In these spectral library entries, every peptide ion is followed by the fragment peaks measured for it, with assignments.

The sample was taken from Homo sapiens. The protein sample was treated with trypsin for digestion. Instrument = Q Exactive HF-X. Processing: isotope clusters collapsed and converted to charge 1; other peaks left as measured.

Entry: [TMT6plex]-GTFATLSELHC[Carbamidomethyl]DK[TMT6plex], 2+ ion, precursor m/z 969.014
102.188	1	?
110.071	4	immonium H
156.123	1	?
157.132	1	?
173.150	2	?
186.153	2	?
188.159	1	?
230.170	31	intact tag
259.196	1	a1
287.192	7	b1
304.030	2	?
360.245	4	a2
376.276	36	y1
388.240	7	b2
405.611	2	?
405.631	2	?
413.124	1	internal HC[Carbamidomethyl]D
491.303	5	y2
507.313	4	a3
535.308	10	b3
578.351	2	a4
606.346	6	b4
607.350	6	?
651.333	14	y3
679.398	3	a5
684.873	2	?
689.380	2	b5-H2O
707.392	12	b5
788.393	18	y4
817.960	2	?
820.476	7	b6
859.481	1	?
889.501	1	b7-H2O
901.478	8	y5
907.508	8	b7
947.502	3	?
1009.557	1	?
1018.541	5	b8-H2O
1030.520	3	y6
1036.552	14	b8
1110.979	1	?
1117.549	6	y7
1149.635	10	b9
1230.635	3	y8
1286.695	4	b10
1331.681	3	y9
1403.721	2	?
1425.106	1	?
1550.785	2	?
1562.749	5	?
1708.854	3	?
1765.889	1	?
1780.888	8	?
1782.909	21	?
1920.011	8	?
1937.020	100	prec
1957.995	1	?
Reliability: 99%

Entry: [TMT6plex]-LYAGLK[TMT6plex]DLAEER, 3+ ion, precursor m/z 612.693
101.071	4	?
102.055	4	immonium E
110.071	23	?
112.087	4	immonium R-NH3
116.071	3	?
120.081	11	?
136.076	9	immonium Y
157.133	3	?
158.092	6	y1-NH3
159.092	4	?
173.150	3	?
175.119	28	y1
175.156	3	?
188.160	3	?
212.103	3	?
213.280	8	?
230.170	54	intact tag
248.181	5	?
269.124	3	?
271.661	2	?
287.135	3	y2-NH3
304.162	25	y2
315.259	8	a1
343.254	15	b1
358.228	3	?
376.275	10	?
388.240	5	?
506.315	9	b2
535.308	6	?
542.313	4	?
577.352	5	b3
606.344	4	?
617.325	19	y5
634.378	6	b4
662.326	7	?
670.373	14	?
732.352	3	y6
769.440	5	?
831.977	5	?
975.508	4	?
975.660	4	?
1056.609	9	?
1063.620	8	?
1127.685	4	?
1219.745	36	b7
1223.694	3	?
1259.715	3	y9
1317.793	3	?
1331.755	7	?
1332.829	9	b8
1338.695	5	?
1376.780	2	?
1403.868	10	b9
1426.863	3	?
1473.915	9	?
1493.815	13	y11
1504.913	4	a10
1524.824	10	?
1532.910	15	b10
1607.902	6	?
1663.927	3	?
1680.942	73	?
1837.065	100	?
2292.290	6	?
Reliability: 99%

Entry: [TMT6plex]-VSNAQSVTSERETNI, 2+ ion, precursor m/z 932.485
138.055	7	?
144.050	1	?
144.066	2	?
168.065	3	?
175.119	2	?
175.156	2	?
186.076	2	?
204.087	3	?
229.118	1	y2-NH3
230.170	23	intact tag
269.125	1	?
301.243	9	a1
304.012	1	?
329.238	10	b1
376.276	1	?
401.681	1	?
416.271	3	b2
530.313	7	b3
573.356	2	a4
601.351	3	b4
632.337	3	y5
684.268	2	?
694.868	2	b11(2+)
701.502	1	?
729.408	6	b5
745.390	1	?
798.432	1	b6-H2O
816.440	3	b6
848.409	2	y7
901.959	2	?
910.471	4	?
915.510	3	b7
917.983	2	?
923.482	4	prec-H2O(2+)
949.458	2	y8
1016.563	2	b8
1135.559	4	y10
1263.615	2	y11
1334.659	2	y12
1535.726	7	y14
1594.753	1	?
1634.795	2	?
1705.830	3	?
1707.835	20	?
1733.850	19	?
1750.878	24	?
1846.938	8	?
1863.961	100	prec
Reliability: 99%